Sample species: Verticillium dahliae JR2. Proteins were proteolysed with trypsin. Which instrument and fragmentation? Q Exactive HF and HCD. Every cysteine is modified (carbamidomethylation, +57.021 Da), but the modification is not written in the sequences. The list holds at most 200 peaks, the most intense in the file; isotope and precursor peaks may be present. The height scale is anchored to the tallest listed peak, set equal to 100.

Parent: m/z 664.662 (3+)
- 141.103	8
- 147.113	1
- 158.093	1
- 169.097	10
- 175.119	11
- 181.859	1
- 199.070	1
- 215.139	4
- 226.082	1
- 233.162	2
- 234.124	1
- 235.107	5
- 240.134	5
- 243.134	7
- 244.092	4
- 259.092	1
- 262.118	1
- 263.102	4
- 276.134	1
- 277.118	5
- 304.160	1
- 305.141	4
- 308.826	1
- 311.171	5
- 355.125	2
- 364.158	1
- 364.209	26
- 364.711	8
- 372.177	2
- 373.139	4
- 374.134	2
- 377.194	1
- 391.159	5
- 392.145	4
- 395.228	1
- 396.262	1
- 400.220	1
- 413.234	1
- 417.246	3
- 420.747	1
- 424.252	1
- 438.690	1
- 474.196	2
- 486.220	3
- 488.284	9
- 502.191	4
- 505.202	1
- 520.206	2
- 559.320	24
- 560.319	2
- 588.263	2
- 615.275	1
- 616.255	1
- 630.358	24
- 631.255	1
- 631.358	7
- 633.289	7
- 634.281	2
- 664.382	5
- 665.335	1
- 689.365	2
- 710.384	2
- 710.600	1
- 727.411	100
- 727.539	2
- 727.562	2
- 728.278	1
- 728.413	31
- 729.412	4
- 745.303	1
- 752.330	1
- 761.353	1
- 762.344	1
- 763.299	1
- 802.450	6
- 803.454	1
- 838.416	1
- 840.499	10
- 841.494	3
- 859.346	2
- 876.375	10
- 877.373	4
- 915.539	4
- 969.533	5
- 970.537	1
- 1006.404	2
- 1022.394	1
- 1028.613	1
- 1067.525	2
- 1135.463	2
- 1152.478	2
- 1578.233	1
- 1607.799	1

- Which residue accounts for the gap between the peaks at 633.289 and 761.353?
  The difference is 128.064, which corresponds to glutamine (Q), residue mass 128.059.

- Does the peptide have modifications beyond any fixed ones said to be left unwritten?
  No modifications to list.

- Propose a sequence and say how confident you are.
  1. IEENFQDFELPAAALER: firm, 99%

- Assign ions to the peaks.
  141.103	int. PA-CO
158.093	y1-NH3
169.097	int. PA
175.119	y1
215.139	a2
226.082	int. EN-H2O
234.124	int. NF-CO
235.107	int. DF-CO
240.134	int. PAA
243.134	b2
244.092	int. EN
259.092	int. EE
262.118	int. NF
263.102	int. DF
276.134	int. FQ
277.118	int. FE
304.160	y2
311.171	int. PAAA
364.209	y7^2+
364.711	y7^2+ 13C
372.177	b3
374.134	int. DFE-H2O
391.159	int. ENF
392.145	int. DFE
400.220	y3-NH3
417.246	y3
420.747	y8^2+
486.220	b4
488.284	y4
505.202	int. NFQD
520.206	int. EENF
559.320	y5
560.319	y5 13C
615.275	b5-H2O
630.358	y6
631.358	y6 13C
633.289	b5
710.384	y7-NH3
727.411	y7
761.353	b6
840.499	y8
859.346	b7-NH3
876.375	b7
877.373	b7 13C
969.533	y9
970.537	y9 13C
1135.463	b9-NH3
1152.478	b9

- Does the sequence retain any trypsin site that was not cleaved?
  Count: 0.

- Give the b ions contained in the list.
  b2, b3, b4, b5, b6, b7 and b9.